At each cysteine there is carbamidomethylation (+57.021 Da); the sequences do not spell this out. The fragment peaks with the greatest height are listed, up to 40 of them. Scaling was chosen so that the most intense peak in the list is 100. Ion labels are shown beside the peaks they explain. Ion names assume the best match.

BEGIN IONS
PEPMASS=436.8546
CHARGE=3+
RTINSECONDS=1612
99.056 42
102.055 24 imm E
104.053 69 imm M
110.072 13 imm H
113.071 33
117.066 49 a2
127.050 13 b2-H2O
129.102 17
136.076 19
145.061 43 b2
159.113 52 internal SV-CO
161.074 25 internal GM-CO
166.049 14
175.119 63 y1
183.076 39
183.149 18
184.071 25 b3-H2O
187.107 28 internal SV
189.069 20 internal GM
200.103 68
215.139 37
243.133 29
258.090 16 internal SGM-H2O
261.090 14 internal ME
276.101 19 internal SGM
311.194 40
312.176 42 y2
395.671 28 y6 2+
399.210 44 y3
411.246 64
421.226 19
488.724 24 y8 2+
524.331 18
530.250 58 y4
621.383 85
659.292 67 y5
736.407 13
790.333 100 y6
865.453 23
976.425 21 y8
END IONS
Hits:
#1 GSGMSVMEMSHR: 99%
PTMs: none
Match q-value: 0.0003
Apparently also in the isolation window: AQLEEDPIVHR, 3+, precursor 436.23. Ions: 200.103 is b2, 411.246 is y3, 524.331 is y4, 621.383 is y5, 736.407 is y6, 865.453 is y7

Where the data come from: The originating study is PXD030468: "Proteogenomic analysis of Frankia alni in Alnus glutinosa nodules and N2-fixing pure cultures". Conditions of this sample: organism: Frankia alni; strain: ACN14a. For digestion, trypsin was used. For these measurements the instrument was Q Exactive HF.